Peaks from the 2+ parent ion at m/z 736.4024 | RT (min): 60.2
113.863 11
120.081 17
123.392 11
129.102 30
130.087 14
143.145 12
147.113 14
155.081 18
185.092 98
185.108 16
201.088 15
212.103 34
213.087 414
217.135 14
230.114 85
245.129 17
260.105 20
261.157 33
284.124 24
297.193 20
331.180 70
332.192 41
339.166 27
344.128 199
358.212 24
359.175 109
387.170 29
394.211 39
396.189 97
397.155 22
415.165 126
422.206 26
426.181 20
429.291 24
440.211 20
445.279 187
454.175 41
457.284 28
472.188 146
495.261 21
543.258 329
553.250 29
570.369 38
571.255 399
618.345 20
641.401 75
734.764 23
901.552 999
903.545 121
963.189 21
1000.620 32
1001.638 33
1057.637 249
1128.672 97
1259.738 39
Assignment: PN(deam)MAGVPFLVLANK 99%
Mods: deamidation on N2
Molecular formula: C68H110N16O18S
Error: -0.2 ppm
Matched intensity: 82%
Backbone bonds with an ion: 9 of 13
Protein: ADP-ribosylation factor-like protein 11 (ARL11, Q969Q4)
Species: Homo sapiens
Residues the ladder does not order: P1-N2, P7-V10
Peaks accounted for:
120.081  immonium F
129.102  y1-H2O
130.087  y1-NH3
147.113  y1
185.092  a2
213.087  b2
217.135  int PF-CO
245.129  int PF
260.105  int MAG
261.157  y2
332.192  y3
344.128  b3
358.212  int PFL
359.175  int MAGV
387.170  a4
397.155  b4-H2O
415.165  b4
445.279  y4
454.175  b5-H2O
457.284  int VPFL
472.188  b5
543.258  a6
553.250  b6-H2O
570.369  int PFLVL
571.255  b6
641.401  int PFLVLA
901.552  y8
1000.620  y9
1057.637  y10
1128.672  y11

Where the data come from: The sample originates from Homo sapiens. Fragmentation technique: HCD.